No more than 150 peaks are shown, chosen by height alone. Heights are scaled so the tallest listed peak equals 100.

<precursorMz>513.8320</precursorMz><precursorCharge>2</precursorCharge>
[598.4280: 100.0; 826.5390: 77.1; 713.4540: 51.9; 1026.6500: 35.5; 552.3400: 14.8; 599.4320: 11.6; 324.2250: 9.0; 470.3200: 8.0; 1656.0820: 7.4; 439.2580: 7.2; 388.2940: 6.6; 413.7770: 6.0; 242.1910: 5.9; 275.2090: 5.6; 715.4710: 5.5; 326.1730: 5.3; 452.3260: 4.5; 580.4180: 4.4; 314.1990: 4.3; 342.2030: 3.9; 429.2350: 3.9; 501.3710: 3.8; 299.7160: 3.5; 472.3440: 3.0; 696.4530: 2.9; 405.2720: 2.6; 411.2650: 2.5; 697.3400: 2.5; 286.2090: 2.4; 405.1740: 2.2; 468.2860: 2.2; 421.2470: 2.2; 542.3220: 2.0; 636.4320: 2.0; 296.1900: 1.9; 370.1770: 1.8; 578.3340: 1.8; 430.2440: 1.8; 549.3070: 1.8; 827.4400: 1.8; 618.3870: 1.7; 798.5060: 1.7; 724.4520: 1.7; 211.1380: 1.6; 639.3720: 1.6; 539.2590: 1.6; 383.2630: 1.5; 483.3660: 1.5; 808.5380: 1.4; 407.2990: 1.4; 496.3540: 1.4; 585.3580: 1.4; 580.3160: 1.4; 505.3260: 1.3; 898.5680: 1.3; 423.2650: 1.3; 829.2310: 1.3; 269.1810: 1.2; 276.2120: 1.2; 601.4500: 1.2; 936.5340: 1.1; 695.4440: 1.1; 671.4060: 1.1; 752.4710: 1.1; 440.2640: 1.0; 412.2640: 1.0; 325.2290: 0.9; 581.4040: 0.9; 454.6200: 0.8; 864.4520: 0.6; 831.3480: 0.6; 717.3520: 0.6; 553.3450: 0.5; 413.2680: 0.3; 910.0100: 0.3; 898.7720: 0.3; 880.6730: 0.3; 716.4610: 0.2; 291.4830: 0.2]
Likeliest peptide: LEVSIPKLK, 75%
Fragment annotation: 299.7160 y5²⁺, 342.2030 b3, 388.2940 y3, 429.2350 b4, 452.3260 IPKL internal, 505.3260 precursor-NH3²⁺, 542.3220 b5, 581.4040 y5-NH3, 598.4280 y5, 599.4320 y5 iso1, 639.3720 b6

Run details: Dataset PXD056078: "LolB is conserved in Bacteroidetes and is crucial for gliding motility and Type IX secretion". Species sampled: Flavobacterium johnsoniae. The digestion used trypsin. MS instrument: timsTOF Pro.